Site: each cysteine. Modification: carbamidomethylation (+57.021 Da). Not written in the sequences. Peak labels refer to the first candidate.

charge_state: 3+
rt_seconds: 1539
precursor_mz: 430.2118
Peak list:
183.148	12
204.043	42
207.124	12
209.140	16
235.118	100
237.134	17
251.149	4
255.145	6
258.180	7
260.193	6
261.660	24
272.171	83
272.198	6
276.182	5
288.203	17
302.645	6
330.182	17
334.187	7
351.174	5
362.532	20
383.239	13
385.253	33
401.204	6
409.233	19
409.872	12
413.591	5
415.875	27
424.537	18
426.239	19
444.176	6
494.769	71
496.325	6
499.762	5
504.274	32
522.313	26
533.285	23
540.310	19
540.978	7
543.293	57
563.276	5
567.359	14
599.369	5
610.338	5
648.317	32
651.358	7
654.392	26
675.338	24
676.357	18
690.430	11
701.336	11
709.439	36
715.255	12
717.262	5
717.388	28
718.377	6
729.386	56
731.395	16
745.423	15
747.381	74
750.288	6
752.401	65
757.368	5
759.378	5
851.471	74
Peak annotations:
mz,ion
272.171,y2+ +PR
385.253,y3+ +I
522.313,y4+ +H
261.660,y4++
651.358,y5+ +E
752.401,y6+ +T
851.471,y7+ +V
426.239,y7++
494.769,y8++ +H
330.182,y8+++
543.293,y9++ +P
362.532,y9+++
204.043,b1+ +[Carbamyl]-C
255.145,y2-NH3+
424.537,precursor-NH3+++
334.187,PHV internal
701.336,PHVTEH internal
Call: [Carbamyl]-CPHVTEHIPR
Estimated confidence: confident, 99%
Mods: carbamylation on the N-terminus
Formula: C54H85N19O16S
Mass error: -0.5 ppm
Intensity explained: 42%
Bonds covered: 8 of 9
Protein: Lanosterol synthase (LSS, P48449)
Organism: Homo sapiens

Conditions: Derived from Homo sapiens. Sample details: strain: BT-474; material: cultured breast cancer cells; extract: full proteome, hydrophilic strong anion exchange fractionation; fraction: 5. Digestion of the proteins employed trypsin. Acquired with HCD fragmentation.